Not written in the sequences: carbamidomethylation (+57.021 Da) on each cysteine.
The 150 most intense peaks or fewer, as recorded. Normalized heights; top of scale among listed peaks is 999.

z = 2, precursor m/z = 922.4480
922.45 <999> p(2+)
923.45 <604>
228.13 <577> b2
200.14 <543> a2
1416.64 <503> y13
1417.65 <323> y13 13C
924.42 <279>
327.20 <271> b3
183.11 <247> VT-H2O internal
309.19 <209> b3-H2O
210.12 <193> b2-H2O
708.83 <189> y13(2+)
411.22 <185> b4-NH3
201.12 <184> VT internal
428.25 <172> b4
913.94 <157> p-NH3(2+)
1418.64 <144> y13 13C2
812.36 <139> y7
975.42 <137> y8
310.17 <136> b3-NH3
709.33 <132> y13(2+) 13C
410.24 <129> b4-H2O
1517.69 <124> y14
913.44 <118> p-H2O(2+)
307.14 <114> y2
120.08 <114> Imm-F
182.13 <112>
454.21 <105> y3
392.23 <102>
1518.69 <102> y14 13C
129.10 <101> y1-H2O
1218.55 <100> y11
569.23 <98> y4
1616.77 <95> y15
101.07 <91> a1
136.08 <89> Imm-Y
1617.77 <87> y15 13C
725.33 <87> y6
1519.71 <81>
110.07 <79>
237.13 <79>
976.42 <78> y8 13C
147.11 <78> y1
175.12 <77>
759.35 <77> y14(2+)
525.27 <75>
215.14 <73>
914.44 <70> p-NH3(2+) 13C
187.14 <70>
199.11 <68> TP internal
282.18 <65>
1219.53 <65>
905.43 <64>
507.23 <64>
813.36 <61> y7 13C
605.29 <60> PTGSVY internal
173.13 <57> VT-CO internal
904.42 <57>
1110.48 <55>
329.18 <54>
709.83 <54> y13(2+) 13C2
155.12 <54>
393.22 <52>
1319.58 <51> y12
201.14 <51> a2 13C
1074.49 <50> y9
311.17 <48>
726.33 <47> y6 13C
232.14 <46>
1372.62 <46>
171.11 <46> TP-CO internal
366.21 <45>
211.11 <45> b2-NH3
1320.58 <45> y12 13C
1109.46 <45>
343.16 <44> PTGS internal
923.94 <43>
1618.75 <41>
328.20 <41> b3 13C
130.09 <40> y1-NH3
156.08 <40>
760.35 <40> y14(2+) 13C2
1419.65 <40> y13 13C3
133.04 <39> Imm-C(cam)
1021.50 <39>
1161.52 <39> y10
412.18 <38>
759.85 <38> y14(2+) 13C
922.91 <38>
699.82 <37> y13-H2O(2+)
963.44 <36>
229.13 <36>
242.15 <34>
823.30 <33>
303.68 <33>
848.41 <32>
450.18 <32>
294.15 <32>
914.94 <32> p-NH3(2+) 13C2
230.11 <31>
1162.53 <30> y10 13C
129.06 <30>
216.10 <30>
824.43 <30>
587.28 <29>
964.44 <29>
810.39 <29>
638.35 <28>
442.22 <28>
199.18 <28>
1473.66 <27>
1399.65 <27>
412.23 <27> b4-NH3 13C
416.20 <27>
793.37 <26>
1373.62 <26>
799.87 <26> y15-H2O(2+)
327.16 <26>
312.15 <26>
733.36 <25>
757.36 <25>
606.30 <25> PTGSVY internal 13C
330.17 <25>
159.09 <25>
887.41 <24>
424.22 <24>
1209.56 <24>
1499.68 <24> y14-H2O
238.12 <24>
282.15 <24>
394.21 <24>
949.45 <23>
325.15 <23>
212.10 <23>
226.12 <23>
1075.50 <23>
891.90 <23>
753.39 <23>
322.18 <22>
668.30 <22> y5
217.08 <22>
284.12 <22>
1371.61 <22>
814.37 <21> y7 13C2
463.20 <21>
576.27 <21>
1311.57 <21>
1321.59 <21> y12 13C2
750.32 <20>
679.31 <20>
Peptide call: QVVTPTGSVYSGVDFCK (very high)
Modified residues: only the fixed ones
Formula: C81H126N20O27S
Monoisotopic mass: 1842.8822 Da
Mass error: -0.4 ppm
Share of listed intensity explained: 68%
Bonds covered: 15 of 16
Measured neutral mass: 1842.881 Da
Residues the ladder does not order: Q1-V2

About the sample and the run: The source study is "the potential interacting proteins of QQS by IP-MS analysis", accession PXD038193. The origin of the sample is Arabidopsis thaliana. Experimental condition: material: anthers; time: flower stage 12-15; genotype: QQS overexpression (35S:QQS-Flag); extract: anti-FLAG immunoprecipitation. Proteolytic enzyme: trypsin. These are HCD spectra acquired on LTQ.